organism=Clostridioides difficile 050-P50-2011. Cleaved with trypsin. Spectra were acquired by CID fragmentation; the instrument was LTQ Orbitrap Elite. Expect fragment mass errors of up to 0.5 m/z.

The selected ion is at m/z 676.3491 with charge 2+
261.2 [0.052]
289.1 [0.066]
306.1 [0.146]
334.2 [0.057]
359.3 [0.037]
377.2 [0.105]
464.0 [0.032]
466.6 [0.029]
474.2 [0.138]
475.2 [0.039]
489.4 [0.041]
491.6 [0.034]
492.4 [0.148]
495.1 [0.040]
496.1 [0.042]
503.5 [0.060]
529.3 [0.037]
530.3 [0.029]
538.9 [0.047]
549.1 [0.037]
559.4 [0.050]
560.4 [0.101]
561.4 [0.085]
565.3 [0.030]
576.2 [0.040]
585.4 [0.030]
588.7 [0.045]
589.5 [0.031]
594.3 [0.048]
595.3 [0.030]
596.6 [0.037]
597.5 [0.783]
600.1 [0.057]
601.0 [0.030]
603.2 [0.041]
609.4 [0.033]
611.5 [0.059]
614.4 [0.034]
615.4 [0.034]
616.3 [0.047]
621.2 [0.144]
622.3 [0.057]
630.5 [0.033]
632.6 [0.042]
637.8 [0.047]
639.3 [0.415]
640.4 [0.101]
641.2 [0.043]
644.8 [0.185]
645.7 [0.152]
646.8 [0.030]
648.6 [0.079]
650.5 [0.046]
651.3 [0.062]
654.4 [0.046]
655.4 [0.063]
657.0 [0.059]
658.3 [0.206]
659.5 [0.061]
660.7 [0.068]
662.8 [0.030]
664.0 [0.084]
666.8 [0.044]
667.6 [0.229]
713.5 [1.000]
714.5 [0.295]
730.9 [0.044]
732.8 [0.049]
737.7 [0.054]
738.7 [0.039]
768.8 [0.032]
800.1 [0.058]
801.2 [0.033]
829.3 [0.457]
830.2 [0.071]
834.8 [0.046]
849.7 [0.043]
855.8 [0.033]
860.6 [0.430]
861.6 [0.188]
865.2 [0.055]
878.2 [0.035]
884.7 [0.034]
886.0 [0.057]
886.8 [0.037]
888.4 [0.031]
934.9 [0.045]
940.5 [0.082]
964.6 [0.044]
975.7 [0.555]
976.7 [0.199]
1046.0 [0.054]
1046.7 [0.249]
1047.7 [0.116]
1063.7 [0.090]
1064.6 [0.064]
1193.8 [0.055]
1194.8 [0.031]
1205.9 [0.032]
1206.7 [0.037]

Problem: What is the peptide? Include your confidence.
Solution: SAFADFPIDVAAK (confidence 99%)

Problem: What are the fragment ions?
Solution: 306.1 (b3) | 359.3 (b4-H2O) | 377.2 (b4) | 474.2 (b5-H2O) | 475.2 (b5-H2O 13C) | 492.4 (b5) | 503.5 (y5) | 597.5 (y11++) | 621.2 (b6-H2O) | 622.3 (b6-H2O 13C) | 639.3 (b6) | 640.4 (b6 13C) | 667.6 (parent-H2O++) | 713.5 (y7) | 714.5 (y7 13C) | 860.6 (y8) | 861.6 (y8 13C) | 964.6 (b9) | 975.7 (y9) | 976.7 (y9 13C) | 1046.7 (y10) | 1047.7 (y10 13C) | 1063.7 (b10) | 1064.6 (b10 13C)

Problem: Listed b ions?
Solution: b3, b4, b5, b6, b9 and b10.

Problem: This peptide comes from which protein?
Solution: Penicillin-binding protein with a N-terminal TonB-box (ftsI_2, A0AAX3GWR1), residues 785 to 797; number of other genes with the same peptide: 4.

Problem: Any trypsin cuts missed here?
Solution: Zero.